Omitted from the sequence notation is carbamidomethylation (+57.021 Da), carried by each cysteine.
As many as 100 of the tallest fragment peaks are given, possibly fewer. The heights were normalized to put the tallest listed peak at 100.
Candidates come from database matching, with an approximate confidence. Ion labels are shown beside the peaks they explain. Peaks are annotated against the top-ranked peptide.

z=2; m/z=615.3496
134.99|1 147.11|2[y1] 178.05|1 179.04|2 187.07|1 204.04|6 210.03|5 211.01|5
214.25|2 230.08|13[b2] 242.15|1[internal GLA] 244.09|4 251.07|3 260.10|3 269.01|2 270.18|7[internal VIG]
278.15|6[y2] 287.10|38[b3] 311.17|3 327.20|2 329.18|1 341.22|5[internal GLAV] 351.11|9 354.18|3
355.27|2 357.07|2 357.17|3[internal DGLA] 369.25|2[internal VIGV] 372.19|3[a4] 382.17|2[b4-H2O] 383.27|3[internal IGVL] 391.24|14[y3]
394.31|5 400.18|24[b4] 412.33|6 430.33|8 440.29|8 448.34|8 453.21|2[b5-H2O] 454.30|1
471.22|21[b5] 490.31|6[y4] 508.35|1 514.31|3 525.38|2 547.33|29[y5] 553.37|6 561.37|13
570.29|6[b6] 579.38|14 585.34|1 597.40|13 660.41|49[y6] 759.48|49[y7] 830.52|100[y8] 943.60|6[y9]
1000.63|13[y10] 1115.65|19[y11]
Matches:
* (+43.01)-ADGLAVIGVLMK (fairly high)
Calculated monoisotopic mass: 1228.6849 Da; Cleavages seen: 11 of 11; Species: Homo sapiens; Neutral mass: 1228.685 Da

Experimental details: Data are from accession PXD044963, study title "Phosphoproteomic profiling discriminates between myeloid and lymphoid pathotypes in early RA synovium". The sample derives from Homo sapiens. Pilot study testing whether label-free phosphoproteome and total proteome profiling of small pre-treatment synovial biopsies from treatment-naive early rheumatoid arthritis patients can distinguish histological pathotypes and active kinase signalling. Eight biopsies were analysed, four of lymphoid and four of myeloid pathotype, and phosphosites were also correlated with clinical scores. Experimental condition: material: synovial tissue biopsy; clinical group: rheumatoid arthritis, myeloid pathotype; treatment: none (treatment-naive); extract: total proteome. Enzymatic digestion was performed using trypsin. Spectra were acquired on Q Exactive.